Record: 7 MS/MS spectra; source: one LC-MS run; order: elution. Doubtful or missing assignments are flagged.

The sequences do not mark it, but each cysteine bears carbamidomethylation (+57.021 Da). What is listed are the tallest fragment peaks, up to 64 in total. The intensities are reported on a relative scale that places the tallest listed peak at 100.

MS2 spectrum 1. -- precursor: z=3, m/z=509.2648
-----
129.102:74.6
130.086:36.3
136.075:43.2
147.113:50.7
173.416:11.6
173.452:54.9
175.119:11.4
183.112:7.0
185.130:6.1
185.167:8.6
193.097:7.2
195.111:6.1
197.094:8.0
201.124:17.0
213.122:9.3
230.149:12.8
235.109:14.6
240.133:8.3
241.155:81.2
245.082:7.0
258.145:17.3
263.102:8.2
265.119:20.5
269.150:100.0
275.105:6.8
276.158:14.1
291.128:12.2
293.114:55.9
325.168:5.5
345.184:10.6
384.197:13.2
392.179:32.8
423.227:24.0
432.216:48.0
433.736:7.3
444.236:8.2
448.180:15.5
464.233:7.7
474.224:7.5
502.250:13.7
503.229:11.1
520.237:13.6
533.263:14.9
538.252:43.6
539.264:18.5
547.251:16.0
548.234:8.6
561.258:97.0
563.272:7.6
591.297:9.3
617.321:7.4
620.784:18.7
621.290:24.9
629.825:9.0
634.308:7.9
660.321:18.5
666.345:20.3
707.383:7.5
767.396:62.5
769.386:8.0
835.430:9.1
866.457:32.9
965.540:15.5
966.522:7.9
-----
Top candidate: [Delta:H(2)C(2)]-LEYEVVTKDFEK
P(correct): 0.90
Other contenders: none close
Theoretical neutral mass: 1524.7712 Da
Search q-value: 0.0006
Peak labels:
-----
129.102:74.6 [y1-H2O]
130.086:36.3 [y1-NH3]
136.075:43.2 [imm(Y)]
147.113:50.7 [y1]
173.416:11.6 [unassigned]
173.452:54.9 [unassigned]
175.119:11.4 [unassigned]
183.112:7.0 [internal-VT-H2O]
185.130:6.1 [unassigned]
185.167:8.6 [unassigned]
193.097:7.2 [unassigned]
195.111:6.1 [unassigned]
197.094:8.0 [unassigned]
201.124:17.0 [internal-VT]
213.122:9.3 [unassigned]
230.149:12.8 [internal-TK]
235.109:14.6 [internal-DF-CO]
240.133:8.3 [unassigned]
241.155:81.2 [a2]
245.082:7.0 [unassigned]
258.145:17.3 [y2-H2O]
263.102:8.2 [internal-DF]
265.119:20.5 [internal-EY-CO]
269.150:100.0 [b2]
275.105:6.8 [internal-EY-H2O]
276.158:14.1 [y2]
291.128:12.2 [unassigned]
293.114:55.9 [internal-EY]
325.168:5.5 [y5-NH3²⁺]
345.184:10.6 [unassigned]
384.197:13.2 [y6²⁺]
392.179:32.8 [unassigned]
423.227:24.0 [y3]
432.216:48.0 [b3]
433.736:7.3 [y7²⁺]
444.236:8.2 [unassigned]
448.180:15.5 [unassigned]
464.233:7.7 [unassigned]
474.224:7.5 [unassigned]
502.250:13.7 [unassigned]
503.229:11.1 [unassigned]
520.237:13.6 [y4-H2O]
533.263:14.9 [a4]
538.252:43.6 [y4]
539.264:18.5 [unassigned]
547.251:16.0 [unassigned]
548.234:8.6 [unassigned]
561.258:97.0 [b4]
563.272:7.6 [unassigned]
591.297:9.3 [unassigned]
617.321:7.4 [unassigned]
620.784:18.7 [unassigned]
621.290:24.9 [unassigned]
629.825:9.0 [unassigned]
634.308:7.9 [unassigned]
660.321:18.5 [b5]
666.345:20.3 [y5]
707.383:7.5 [unassigned]
767.396:62.5 [y6]
769.386:8.0 [unassigned]
835.430:9.1 [unassigned]
866.457:32.9 [y7]
965.540:15.5 [y8]
966.522:7.9 [unassigned]
-----

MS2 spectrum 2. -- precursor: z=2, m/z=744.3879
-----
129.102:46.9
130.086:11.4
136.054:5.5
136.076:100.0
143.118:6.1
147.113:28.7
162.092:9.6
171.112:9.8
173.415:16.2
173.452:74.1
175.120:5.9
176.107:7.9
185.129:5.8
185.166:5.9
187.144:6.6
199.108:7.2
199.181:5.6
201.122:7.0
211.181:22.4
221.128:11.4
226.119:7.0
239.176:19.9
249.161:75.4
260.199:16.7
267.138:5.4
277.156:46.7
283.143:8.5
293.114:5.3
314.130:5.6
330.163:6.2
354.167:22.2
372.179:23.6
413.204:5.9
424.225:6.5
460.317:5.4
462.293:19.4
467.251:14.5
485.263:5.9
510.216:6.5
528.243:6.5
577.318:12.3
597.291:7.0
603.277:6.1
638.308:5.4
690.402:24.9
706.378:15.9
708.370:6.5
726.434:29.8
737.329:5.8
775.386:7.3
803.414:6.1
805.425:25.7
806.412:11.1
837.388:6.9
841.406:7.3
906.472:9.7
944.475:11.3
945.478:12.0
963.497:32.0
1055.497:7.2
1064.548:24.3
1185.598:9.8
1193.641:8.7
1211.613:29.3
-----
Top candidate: IYFTGTN[Deamidated]LDTTIK
P(correct): 0.99
Other contenders: none close
Theoretical neutral mass: 1486.7555 Da
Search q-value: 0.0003
Peak labels:
-----
129.102:46.9 [y1-H2O]
130.086:11.4 [y1-NH3]
136.054:5.5 [unassigned]
136.076:100.0 [imm(Y)]
143.118:6.1 [unassigned]
147.113:28.7 [y1]
162.092:9.6 [unassigned]
171.112:9.8 [unassigned]
173.415:16.2 [unassigned]
173.452:74.1 [unassigned]
175.120:5.9 [unassigned]
176.107:7.9 [unassigned]
185.129:5.8 [unassigned]
185.166:5.9 [unassigned]
187.144:6.6 [unassigned]
199.108:7.2 [unassigned]
199.181:5.6 [unassigned]
201.122:7.0 [unassigned]
211.181:22.4 [unassigned]
221.128:11.4 [unassigned]
226.119:7.0 [unassigned]
239.176:19.9 [unassigned]
249.161:75.4 [a2]
260.199:16.7 [y2]
267.138:5.4 [unassigned]
277.156:46.7 [b2]
283.143:8.5 [unassigned]
293.114:5.3 [unassigned]
314.130:5.6 [unassigned]
330.163:6.2 [internal-TN[Deamidated]L]
354.167:22.2 [unassigned]
372.179:23.6 [unassigned]
413.204:5.9 [unassigned]
424.225:6.5 [b3]
460.317:5.4 [unassigned]
462.293:19.4 [y4]
467.251:14.5 [unassigned]
485.263:5.9 [unassigned]
510.216:6.5 [unassigned]
528.243:6.5 [unassigned]
577.318:12.3 [y5]
597.291:7.0 [unassigned]
603.277:6.1 [unassigned]
638.308:5.4 [unassigned]
690.402:24.9 [y6]
706.378:15.9 [unassigned]
708.370:6.5 [unassigned]
726.434:29.8 [unassigned]
737.329:5.8 [unassigned]
775.386:7.3 [unassigned]
803.414:6.1 [unassigned]
805.425:25.7 [y7]
806.412:11.1 [unassigned]
837.388:6.9 [unassigned]
841.406:7.3 [unassigned]
906.472:9.7 [y8]
944.475:11.3 [unassigned]
945.478:12.0 [y9-H2O]
963.497:32.0 [y9]
1055.497:7.2 [unassigned]
1064.548:24.3 [y10]
1185.598:9.8 [unassigned]
1193.641:8.7 [unassigned]
1211.613:29.3 [y11]
-----

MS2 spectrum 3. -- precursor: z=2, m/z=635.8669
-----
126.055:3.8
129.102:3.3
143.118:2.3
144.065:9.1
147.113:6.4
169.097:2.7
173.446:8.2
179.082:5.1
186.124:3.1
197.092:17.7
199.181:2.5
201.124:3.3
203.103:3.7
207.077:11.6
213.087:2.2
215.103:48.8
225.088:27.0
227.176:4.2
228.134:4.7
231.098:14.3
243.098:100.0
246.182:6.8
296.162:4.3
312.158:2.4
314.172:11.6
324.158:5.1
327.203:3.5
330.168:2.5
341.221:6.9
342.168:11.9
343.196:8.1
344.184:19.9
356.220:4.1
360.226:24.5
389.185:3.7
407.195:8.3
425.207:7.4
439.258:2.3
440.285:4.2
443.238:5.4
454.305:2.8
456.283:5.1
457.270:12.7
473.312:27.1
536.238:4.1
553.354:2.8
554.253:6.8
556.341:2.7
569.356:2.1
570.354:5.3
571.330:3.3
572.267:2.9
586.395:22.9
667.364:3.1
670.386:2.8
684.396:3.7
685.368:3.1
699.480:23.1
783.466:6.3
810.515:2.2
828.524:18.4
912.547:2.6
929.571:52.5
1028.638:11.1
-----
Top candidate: [Acetyl]-EAVTEIILNVK
P(correct): 0.80
Other contenders: none close
Peak labels:
-----
126.055:3.8 [unassigned]
129.102:3.3 [y1-H2O]
143.118:2.3 [unassigned]
144.065:9.1 [a1]
147.113:6.4 [y1]
169.097:2.7 [unassigned]
173.446:8.2 [unassigned]
179.082:5.1 [unassigned]
186.124:3.1 [unassigned]
197.092:17.7 [unassigned]
199.181:2.5 [internal-II-CO]
201.124:3.3 [internal-VT]
203.103:3.7 [internal-TE-CO]
207.077:11.6 [unassigned]
213.087:2.2 [internal-TE-H2O]
215.103:48.8 [a2]
225.088:27.0 [b2-H2O]
227.176:4.2 [internal-II]
228.134:4.7 [internal-LN]
231.098:14.3 [internal-TE]
243.098:100.0 [b2]
246.182:6.8 [y2]
296.162:4.3 [unassigned]
312.158:2.4 [internal-VTE-H2O]
314.172:11.6 [a3]
324.158:5.1 [b3-H2O]
327.203:3.5 [internal-LNV]
330.168:2.5 [internal-VTE]
341.221:6.9 [internal-ILN]
342.168:11.9 [b3]
343.196:8.1 [y3-NH3]
344.184:19.9 [internal-TEI]
356.220:4.1 [internal-EII]
360.226:24.5 [y3]
389.185:3.7 [unassigned]
407.195:8.3 [unassigned]
425.207:7.4 [b4-H2O]
439.258:2.3 [unassigned]
440.285:4.2 [unassigned]
443.238:5.4 [unassigned]
454.305:2.8 [internal-IILN]
456.283:5.1 [y4-NH3]
457.270:12.7 [internal-TEII]
473.312:27.1 [y4]
536.238:4.1 [unassigned]
553.354:2.8 [unassigned]
554.253:6.8 [b5-H2O]
556.341:2.7 [unassigned]
569.356:2.1 [unassigned]
570.354:5.3 [unassigned]
571.330:3.3 [unassigned]
572.267:2.9 [unassigned]
586.395:22.9 [y5]
667.364:3.1 [unassigned]
670.386:2.8 [unassigned]
684.396:3.7 [unassigned]
685.368:3.1 [unassigned]
699.480:23.1 [y6]
783.466:6.3 [unassigned]
810.515:2.2 [y7-H2O]
828.524:18.4 [y7]
912.547:2.6 [y8-NH3]
929.571:52.5 [y8]
1028.638:11.1 [y9]
-----

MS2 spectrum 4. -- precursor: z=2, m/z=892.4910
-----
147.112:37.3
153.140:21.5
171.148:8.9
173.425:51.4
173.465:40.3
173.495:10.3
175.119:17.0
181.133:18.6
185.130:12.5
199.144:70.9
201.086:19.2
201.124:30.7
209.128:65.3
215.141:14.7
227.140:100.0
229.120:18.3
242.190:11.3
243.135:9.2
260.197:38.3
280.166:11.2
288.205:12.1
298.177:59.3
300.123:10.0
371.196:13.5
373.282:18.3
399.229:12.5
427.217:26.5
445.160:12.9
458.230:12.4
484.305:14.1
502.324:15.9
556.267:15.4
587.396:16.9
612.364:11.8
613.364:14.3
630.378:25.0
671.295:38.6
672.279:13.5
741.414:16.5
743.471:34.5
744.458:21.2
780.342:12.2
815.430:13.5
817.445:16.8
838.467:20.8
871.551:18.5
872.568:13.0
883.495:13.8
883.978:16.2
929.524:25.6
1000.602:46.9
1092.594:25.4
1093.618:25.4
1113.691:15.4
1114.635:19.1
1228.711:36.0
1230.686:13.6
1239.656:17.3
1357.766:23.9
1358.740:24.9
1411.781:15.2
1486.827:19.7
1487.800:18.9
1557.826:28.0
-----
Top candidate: [Acetyl]-LAAEEDIEKIQELLK
P(correct): 0.90
Other contenders: none close
Theoretical neutral mass: 1782.9615 Da
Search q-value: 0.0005
Peak labels:
-----
147.112:37.3 [y1]
153.140:21.5 [unassigned]
171.148:8.9 [unassigned]
173.425:51.4 [unassigned]
173.465:40.3 [unassigned]
173.495:10.3 [unassigned]
175.119:17.0 [unassigned]
181.133:18.6 [unassigned]
185.130:12.5 [unassigned]
199.144:70.9 [a2]
201.086:19.2 [internal-AE]
201.124:30.7 [internal-DI-CO]
209.128:65.3 [b2-H2O]
215.141:14.7 [internal-IE-CO]
227.140:100.0 [b2]
229.120:18.3 [internal-DI]
242.190:11.3 [unassigned]
243.135:9.2 [internal-IE]
260.197:38.3 [y2]
280.166:11.2 [b3-H2O]
288.205:12.1 [unassigned]
298.177:59.3 [b3]
300.123:10.0 [unassigned]
371.196:13.5 [internal-IQE]
373.282:18.3 [y3]
399.229:12.5 [unassigned]
427.217:26.5 [b4]
445.160:12.9 [internal-AEED]
458.230:12.4 [unassigned]
484.305:14.1 [y4-H2O]
502.324:15.9 [y4]
556.267:15.4 [b5]
587.396:16.9 [unassigned]
612.364:11.8 [y5-H2O]
613.364:14.3 [y5-NH3]
630.378:25.0 [y5]
671.295:38.6 [b6]
672.279:13.5 [unassigned]
741.414:16.5 [unassigned]
743.471:34.5 [y6]
744.458:21.2 [unassigned]
780.342:12.2 [unassigned]
815.430:13.5 [unassigned]
817.445:16.8 [unassigned]
838.467:20.8 [unassigned]
871.551:18.5 [y7]
872.568:13.0 [unassigned]
883.495:13.8 [parent-H2O²⁺]
883.978:16.2 [parent-NH3²⁺]
929.524:25.6 [unassigned]
1000.602:46.9 [y8]
1092.594:25.4 [unassigned]
1093.618:25.4 [unassigned]
1113.691:15.4 [y9]
1114.635:19.1 [unassigned]
1228.711:36.0 [y10]
1230.686:13.6 [unassigned]
1239.656:17.3 [unassigned]
1357.766:23.9 [y11]
1358.740:24.9 [unassigned]
1411.781:15.2 [unassigned]
1486.827:19.7 [y12]
1487.800:18.9 [unassigned]
1557.826:28.0 [y13]
-----

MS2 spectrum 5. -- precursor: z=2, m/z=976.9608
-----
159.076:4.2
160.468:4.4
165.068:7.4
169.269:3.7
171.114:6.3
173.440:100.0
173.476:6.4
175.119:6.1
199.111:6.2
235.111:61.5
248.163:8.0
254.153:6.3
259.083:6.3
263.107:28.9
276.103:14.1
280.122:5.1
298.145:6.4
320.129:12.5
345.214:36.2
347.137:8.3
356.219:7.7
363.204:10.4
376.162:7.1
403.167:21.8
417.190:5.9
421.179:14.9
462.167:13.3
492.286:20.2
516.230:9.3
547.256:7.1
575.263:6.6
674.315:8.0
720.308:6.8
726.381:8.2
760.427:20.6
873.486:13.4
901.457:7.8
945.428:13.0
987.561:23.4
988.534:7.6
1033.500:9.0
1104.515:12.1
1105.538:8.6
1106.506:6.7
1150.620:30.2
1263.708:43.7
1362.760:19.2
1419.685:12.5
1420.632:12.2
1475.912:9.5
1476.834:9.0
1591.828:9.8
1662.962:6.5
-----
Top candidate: M[Dioxidation]VGTLSDIACFSFFPTK
P(correct): 0.85
Other contenders: none close
Theoretical neutral mass: 1951.9060 Da
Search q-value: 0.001
Peak labels:
-----
159.076:4.2 [unassigned]
160.468:4.4 [unassigned]
165.068:7.4 [unassigned]
169.269:3.7 [unassigned]
171.114:6.3 [unassigned]
173.440:100.0 [unassigned]
173.476:6.4 [unassigned]
175.119:6.1 [unassigned]
199.111:6.2 [unassigned]
235.111:61.5 [a2]
248.163:8.0 [y2]
254.153:6.3 [unassigned]
259.083:6.3 [unassigned]
263.107:28.9 [b2]
276.103:14.1 [unassigned]
280.122:5.1 [unassigned]
298.145:6.4 [unassigned]
320.129:12.5 [b3]
345.214:36.2 [y3]
347.137:8.3 [unassigned]
356.219:7.7 [unassigned]
363.204:10.4 [unassigned]
376.162:7.1 [unassigned]
403.167:21.8 [b4-H2O]
417.190:5.9 [unassigned]
421.179:14.9 [b4]
462.167:13.3 [unassigned]
492.286:20.2 [y4]
516.230:9.3 [unassigned]
547.256:7.1 [unassigned]
575.263:6.6 [unassigned]
674.315:8.0 [unassigned]
720.308:6.8 [unassigned]
726.381:8.2 [y6]
760.427:20.6 [unassigned]
873.486:13.4 [unassigned]
901.457:7.8 [unassigned]
945.428:13.0 [unassigned]
987.561:23.4 [unassigned]
988.534:7.6 [unassigned]
1033.500:9.0 [y8]
1104.515:12.1 [y9]
1105.538:8.6 [unassigned]
1106.506:6.7 [unassigned]
1150.620:30.2 [unassigned]
1263.708:43.7 [unassigned]
1362.760:19.2 [unassigned]
1419.685:12.5 [y12]
1420.632:12.2 [unassigned]
1475.912:9.5 [unassigned]
1476.834:9.0 [unassigned]
1591.828:9.8 [unassigned]
1662.962:6.5 [unassigned]
-----

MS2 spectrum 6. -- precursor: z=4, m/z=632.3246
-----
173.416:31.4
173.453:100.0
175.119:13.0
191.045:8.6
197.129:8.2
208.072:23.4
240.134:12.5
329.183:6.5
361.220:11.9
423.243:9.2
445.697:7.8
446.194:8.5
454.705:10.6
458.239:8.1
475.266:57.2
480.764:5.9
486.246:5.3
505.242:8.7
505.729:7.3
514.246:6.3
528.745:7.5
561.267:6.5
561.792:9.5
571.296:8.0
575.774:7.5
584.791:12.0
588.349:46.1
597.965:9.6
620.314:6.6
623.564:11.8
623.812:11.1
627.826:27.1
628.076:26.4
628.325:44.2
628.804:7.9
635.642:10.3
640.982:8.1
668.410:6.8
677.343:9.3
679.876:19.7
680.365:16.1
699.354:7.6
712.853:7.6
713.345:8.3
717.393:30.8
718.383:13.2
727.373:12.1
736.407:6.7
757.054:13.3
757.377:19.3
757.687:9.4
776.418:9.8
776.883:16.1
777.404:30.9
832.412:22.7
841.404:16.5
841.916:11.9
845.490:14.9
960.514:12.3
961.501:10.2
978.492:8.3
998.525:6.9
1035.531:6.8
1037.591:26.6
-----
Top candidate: EKALEGLEFLGVELDKEINSVR with a calcium ion in place of two protons (+37.947 Da) (unlocalised)
P(correct): 0.90
Other contenders: none close
Peak labels:
-----
173.416:31.4 [unassigned]
173.453:100.0 [unassigned]
175.119:13.0 [y1]
191.045:8.6 [unassigned]
197.129:8.2 [unassigned]
208.072:23.4 [unassigned]
240.134:12.5 [b2-H2O]
329.183:6.5 [b3]
361.220:11.9 [y3]
423.243:9.2 [y7²⁺]
445.697:7.8 [b8-H2O²⁺]
446.194:8.5 [b8-NH3²⁺]
454.705:10.6 [b8²⁺]
458.239:8.1 [y4-NH3]
475.266:57.2 [y4]
480.764:5.9 [y8²⁺]
486.246:5.3 [unassigned]
505.242:8.7 [unassigned]
505.729:7.3 [unassigned]
514.246:6.3 [unassigned]
528.745:7.5 [unassigned]
561.267:6.5 [unassigned]
561.792:9.5 [unassigned]
571.296:8.0 [unassigned]
575.774:7.5 [b10-H2O²⁺]
584.791:12.0 [b10²⁺]
588.349:46.1 [y5]
597.965:9.6 [unassigned]
620.314:6.6 [unassigned]
623.564:11.8 [unassigned]
623.812:11.1 [unassigned]
627.826:27.1 [parent-H2O⁴⁺]
628.076:26.4 [parent-NH3⁴⁺]
628.325:44.2 [b6]
628.804:7.9 [unassigned]
635.642:10.3 [unassigned]
640.982:8.1 [unassigned]
668.410:6.8 [unassigned]
677.343:9.3 [unassigned]
679.876:19.7 [y12²⁺]
680.365:16.1 [unassigned]
699.354:7.6 [unassigned]
712.853:7.6 [unassigned]
713.345:8.3 [unassigned]
717.393:30.8 [y6]
718.383:13.2 [unassigned]
727.373:12.1 [unassigned]
736.407:6.7 [y13²⁺]
757.054:13.3 [y20³⁺]
757.377:19.3 [unassigned]
757.687:9.4 [unassigned]
776.418:9.8 [unassigned]
776.883:16.1 [unassigned]
777.404:30.9 [unassigned]
832.412:22.7 [b15-H2O²⁺]
841.404:16.5 [b15²⁺]
841.916:11.9 [unassigned]
845.490:14.9 [y7]
960.514:12.3 [y8]
961.501:10.2 [unassigned]
978.492:8.3 [y17²⁺]
998.525:6.9 [unassigned]
1035.531:6.8 [unassigned]
1037.591:26.6 [unassigned]
-----

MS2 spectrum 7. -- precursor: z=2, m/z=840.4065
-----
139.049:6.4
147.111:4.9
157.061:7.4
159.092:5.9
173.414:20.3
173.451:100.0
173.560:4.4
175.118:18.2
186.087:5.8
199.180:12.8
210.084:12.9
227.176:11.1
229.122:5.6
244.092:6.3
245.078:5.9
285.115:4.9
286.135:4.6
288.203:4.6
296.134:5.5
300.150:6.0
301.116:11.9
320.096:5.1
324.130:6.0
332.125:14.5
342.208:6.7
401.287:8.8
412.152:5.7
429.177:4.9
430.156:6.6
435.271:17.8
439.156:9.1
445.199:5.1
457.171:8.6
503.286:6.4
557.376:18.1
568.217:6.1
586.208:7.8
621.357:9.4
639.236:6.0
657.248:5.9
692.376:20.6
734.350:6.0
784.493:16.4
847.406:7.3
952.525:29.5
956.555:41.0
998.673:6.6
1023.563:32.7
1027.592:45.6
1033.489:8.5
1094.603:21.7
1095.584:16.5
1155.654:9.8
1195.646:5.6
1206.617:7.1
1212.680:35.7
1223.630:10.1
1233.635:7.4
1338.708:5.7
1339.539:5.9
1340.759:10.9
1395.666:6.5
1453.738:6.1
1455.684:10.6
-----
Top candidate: [Formyl]-AGAGGDEAALFAADLFR
P(correct): 0.60
Other contenders: none close
Peak labels:
-----
139.049:6.4 [b2-H2O]
147.111:4.9 [unassigned]
157.061:7.4 [b2]
159.092:5.9 [unassigned]
173.414:20.3 [unassigned]
173.451:100.0 [unassigned]
173.560:4.4 [unassigned]
175.118:18.2 [y1]
186.087:5.8 [internal-GAG]
199.180:12.8 [unassigned]
210.084:12.9 [b3-H2O]
227.176:11.1 [unassigned]
229.122:5.6 [unassigned]
244.092:6.3 [unassigned]
245.078:5.9 [unassigned]
285.115:4.9 [b4]
286.135:4.6 [unassigned]
288.203:4.6 [unassigned]
296.134:5.5 [unassigned]
300.150:6.0 [unassigned]
301.116:11.9 [internal-AGGD]
320.096:5.1 [unassigned]
324.130:6.0 [b5-H2O]
332.125:14.5 [unassigned]
342.208:6.7 [unassigned]
401.287:8.8 [unassigned]
412.152:5.7 [unassigned]
429.177:4.9 [unassigned]
430.156:6.6 [unassigned]
435.271:17.8 [y3]
439.156:9.1 [b6-H2O]
445.199:5.1 [unassigned]
457.171:8.6 [b6]
503.286:6.4 [y9-H2O²⁺]
557.376:18.1 [unassigned]
568.217:6.1 [unassigned]
586.208:7.8 [b7]
621.357:9.4 [unassigned]
639.236:6.0 [b8-H2O]
657.248:5.9 [b8]
692.376:20.6 [y6]
734.350:6.0 [unassigned]
784.493:16.4 [unassigned]
847.406:7.3 [unassigned]
952.525:29.5 [y8]
956.555:41.0 [unassigned]
998.673:6.6 [unassigned]
1023.563:32.7 [y9]
1027.592:45.6 [unassigned]
1033.489:8.5 [unassigned]
1094.603:21.7 [y10]
1095.584:16.5 [unassigned]
1155.654:9.8 [unassigned]
1195.646:5.6 [unassigned]
1206.617:7.1 [y11-NH3]
1212.680:35.7 [unassigned]
1223.630:10.1 [y11]
1233.635:7.4 [unassigned]
1338.708:5.7 [unassigned]
1339.539:5.9 [unassigned]
1340.759:10.9 [unassigned]
1395.666:6.5 [y13]
1453.738:6.1 [unassigned]
1455.684:10.6 [unassigned]
-----

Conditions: The sample is from Fusobacterium nucleatum subsp. nucleatum ATCC 23726. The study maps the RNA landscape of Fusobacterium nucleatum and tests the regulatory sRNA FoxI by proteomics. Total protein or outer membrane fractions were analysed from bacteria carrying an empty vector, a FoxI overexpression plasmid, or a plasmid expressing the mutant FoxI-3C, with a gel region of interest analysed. Sample details: strain: ATCC 23726. The digestion used trypsin. Acquisition: HCD on Orbitrap Fusion.